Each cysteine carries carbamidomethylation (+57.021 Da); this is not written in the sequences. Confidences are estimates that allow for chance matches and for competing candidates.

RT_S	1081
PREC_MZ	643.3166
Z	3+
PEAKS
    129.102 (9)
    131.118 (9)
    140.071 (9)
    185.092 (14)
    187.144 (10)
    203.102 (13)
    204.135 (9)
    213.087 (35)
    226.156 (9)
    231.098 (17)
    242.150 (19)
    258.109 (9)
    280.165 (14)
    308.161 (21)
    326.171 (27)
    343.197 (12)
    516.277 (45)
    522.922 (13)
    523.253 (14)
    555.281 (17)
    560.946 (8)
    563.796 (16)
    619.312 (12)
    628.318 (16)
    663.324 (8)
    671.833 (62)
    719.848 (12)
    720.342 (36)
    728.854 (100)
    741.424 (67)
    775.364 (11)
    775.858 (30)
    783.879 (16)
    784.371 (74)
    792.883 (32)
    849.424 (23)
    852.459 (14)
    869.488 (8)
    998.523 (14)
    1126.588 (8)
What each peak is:
mz,ion
204.135,y2
516.277,y5
741.424,y7
869.488,y8
998.523,y9
1126.588,y10
563.796,y10²⁺
628.318,y11²⁺
671.833,y12²⁺
728.854,y13²⁺
792.883,y14²⁺
849.424,y15²⁺
231.098,b2
129.102,y1-H2O
852.459,y8-NH3
555.281,y10-NH3²⁺
619.312,y11-H2O²⁺
663.324,y12-NH3²⁺
719.848,y13-H2O²⁺
720.342,y13-NH3²⁺
783.879,y14-H2O²⁺
784.371,y14-NH3²⁺
213.087,b2-H2O
326.171,b3-H2O
203.102,a2
226.156,internal-PK
242.150,internal-LQ
258.109,internal-EQ
343.197,internal-TLQ
Proposed peptide: ETLQNSEQEQPKPNTGK
Estimated probability: 0.99
Could also be: -
Calculated monoisotopic mass: 1926.9283 Da
Error: -0.2 ppm
Share of listed intensity explained: 83%
Source protein: Leucine-rich repeat flightless-interacting protein 1 (Lrrfip1, Q3UZ39)
Neutral mass: 1926.928 Da
Stretches of unproven order: E1-T2, P11-K12, P13-T15, G16-K17

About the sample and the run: The sample under study is from Mus musculus. Recorded for this sample: strain: Min6; material: pancreatic beta cell line cells; treatment: anti-Flag pull-down; extract: Flag immunoprecipitation eluate. Digestion of the proteins employed trypsin. The fragmentation method was HCD, and the measurements were made on Orbitrap Fusion Lumos.